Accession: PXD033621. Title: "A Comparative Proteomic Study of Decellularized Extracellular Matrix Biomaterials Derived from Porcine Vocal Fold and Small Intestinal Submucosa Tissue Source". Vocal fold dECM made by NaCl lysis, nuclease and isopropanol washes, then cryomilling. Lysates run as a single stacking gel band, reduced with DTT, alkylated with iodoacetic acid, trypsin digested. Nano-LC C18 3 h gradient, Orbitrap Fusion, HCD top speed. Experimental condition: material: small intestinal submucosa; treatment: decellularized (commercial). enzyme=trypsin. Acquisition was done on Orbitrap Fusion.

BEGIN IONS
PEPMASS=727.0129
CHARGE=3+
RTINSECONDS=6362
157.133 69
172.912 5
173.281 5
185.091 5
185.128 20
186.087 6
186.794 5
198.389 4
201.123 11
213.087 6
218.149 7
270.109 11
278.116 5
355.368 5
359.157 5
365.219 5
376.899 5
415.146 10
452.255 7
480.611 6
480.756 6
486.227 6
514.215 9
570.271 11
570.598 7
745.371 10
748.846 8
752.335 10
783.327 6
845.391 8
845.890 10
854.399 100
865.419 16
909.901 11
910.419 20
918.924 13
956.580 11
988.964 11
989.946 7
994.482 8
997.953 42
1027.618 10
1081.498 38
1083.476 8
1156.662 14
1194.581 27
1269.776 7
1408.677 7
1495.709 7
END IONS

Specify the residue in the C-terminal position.
It is lysine (K).

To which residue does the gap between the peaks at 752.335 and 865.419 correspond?
Observed 113.084, residue mass 113.084, matched to leucine or isoleucine (L/I).

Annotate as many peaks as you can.
854.399 [y_15 2+], 157.133 [a_2], 997.953 [y_18 2+], 1081.498 [y_9], 1194.581 [y_10], 185.128 [b_2], 865.419 [y_7], 918.924 [y_16 2+], 201.123 [y_2-NH3], 415.146 [int PDSD], 752.335 [y_6], 845.890 [y_15-NH3 2+], 514.215 [int PDSDV], 845.391 [y_15-H2O 2+], 1408.677 [y_12], 218.149 [y_2], 452.255 [y_4], 1495.709 [y_13], 213.087 [int PD], 185.091 [int PD-CO], 365.219 [y_3]

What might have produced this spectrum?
{"AIGTEPDSDVLSEIM(+15.99)H(+15.99)SFAK": "90%"}

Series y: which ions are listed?
y2, y3, y4, y6, y7, y9, y10, y12, y13, y15, y16 and y18.